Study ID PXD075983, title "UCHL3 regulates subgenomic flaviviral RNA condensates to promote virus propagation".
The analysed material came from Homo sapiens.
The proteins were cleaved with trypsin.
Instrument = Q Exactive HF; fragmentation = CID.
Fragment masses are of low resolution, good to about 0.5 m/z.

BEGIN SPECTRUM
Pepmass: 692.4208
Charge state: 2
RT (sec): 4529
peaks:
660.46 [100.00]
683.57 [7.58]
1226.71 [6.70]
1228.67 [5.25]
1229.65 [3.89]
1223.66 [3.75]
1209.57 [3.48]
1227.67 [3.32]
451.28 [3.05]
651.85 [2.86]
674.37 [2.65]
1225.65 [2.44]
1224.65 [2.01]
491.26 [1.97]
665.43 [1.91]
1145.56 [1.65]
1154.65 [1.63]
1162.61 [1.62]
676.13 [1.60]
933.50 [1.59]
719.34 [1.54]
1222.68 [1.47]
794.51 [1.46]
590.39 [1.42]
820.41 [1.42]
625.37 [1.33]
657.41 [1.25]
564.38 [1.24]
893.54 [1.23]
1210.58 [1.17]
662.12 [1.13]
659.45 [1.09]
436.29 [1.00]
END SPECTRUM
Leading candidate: [+304.2071]-GEVETLK[+304.2071]
Chance of being right: 90%
PTMs: a TMTpro tag on the N-terminus and a TMTpro tag on K7; Mass error: +0.3 ppm; Share of listed intensity explained: 10%; Source protein: Centromere protein F (CENPF, P49454); Stretches of unproven order: G1-E4
Fragment annotation:
- y1, 451.28
- y2, 564.38
- y3, 665.43
- b4, 719.34
- b5, 820.41
- b6, 933.50
- parent-H2O²⁺, 683.57